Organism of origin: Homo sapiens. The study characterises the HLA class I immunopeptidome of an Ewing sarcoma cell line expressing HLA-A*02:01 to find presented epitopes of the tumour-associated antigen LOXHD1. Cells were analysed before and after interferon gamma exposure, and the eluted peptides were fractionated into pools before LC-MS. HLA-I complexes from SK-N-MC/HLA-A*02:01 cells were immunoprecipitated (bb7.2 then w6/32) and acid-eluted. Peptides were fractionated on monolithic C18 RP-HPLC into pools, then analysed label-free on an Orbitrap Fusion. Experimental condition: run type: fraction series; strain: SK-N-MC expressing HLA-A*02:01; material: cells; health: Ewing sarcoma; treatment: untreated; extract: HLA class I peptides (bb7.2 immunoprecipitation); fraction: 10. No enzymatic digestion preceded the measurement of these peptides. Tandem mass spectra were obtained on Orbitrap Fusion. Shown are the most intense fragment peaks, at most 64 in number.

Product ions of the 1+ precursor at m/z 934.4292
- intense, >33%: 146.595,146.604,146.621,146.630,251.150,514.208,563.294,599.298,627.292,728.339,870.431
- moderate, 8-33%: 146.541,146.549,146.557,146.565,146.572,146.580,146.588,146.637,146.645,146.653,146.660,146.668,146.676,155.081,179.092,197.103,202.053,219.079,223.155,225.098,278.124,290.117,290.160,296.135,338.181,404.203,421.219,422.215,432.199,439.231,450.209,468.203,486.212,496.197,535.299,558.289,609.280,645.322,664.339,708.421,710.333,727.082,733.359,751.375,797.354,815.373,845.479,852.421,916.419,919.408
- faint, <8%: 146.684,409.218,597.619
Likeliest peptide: AM[+15.9949]ASHLTST
Confidence: almost certain
Close rivals: none in contention
Mods: oxidation on M2
Theoretical neutral mass: 933.4226 Da
Precursor error: -0.7 ppm
Share of listed intensity explained: 52%
Backbone bonds with an ion: 7 of 8
Source protein: RNA-binding protein 4 (RBM4, Q9BWF3)
Protein positions: 259-267
Measured neutral mass: 933.422 Da
Peak assignments: y5 = 558.29, y6 = 645.32, b2 = 219.08, b3 = 290.12, b5 = 514.21, b6 = 627.29, b7 = 728.34, b8 = 815.37, b2-CH4SO = 155.08, b5-CH4SO = 450.21, b5-H2O = 496.20, b6-CH4SO = 563.29, b6-H2O = 609.28, b7-CH4SO = 664.34, b7-H2O = 710.33, b8-CH4SO = 751.38, b8-H2O = 797.35, a5 = 486.21, a6 = 599.30, parent-CH4SO = 870.43, parent-H2O = 916.42, ASH-H2O internal = 278.12, ASH internal = 296.14, SHL internal = 338.18, ASHL internal = 409.22, SHLT internal = 439.23